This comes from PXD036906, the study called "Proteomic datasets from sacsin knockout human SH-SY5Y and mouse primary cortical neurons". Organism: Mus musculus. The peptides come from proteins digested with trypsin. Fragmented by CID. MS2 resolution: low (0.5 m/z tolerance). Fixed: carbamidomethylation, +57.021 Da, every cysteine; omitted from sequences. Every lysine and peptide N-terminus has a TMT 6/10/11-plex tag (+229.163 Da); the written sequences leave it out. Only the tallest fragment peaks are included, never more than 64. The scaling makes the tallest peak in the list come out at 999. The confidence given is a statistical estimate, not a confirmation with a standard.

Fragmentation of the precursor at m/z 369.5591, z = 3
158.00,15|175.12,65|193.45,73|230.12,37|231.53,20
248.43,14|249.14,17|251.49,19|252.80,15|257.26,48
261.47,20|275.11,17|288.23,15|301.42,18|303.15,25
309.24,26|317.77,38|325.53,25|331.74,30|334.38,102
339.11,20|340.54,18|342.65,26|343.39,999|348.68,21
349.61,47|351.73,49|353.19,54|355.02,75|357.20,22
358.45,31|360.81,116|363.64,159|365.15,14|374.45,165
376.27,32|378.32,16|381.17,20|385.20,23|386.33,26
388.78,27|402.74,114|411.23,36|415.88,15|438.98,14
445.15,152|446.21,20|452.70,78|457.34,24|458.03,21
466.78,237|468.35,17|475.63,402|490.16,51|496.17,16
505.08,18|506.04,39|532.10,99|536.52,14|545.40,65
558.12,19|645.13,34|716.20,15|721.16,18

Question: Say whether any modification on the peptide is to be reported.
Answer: No, nothing to report.

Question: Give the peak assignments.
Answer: 175.12 -> y1 +R, 303.15 -> y2 +Q, 374.45 -> y3 +A, 445.15 -> y4 +A, 386.33 -> b1 +R, 402.74 -> b5++, 466.78 -> b6++ +Q, 357.20 -> y3-NH3, 363.64 -> precursor-H2O+++, 446.21 -> y4 iso1

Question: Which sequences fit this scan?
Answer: RYLAAQR (near certain)

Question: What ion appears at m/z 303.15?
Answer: m/z 303.15 = y2; the last 2 residues (QR), charge 1+.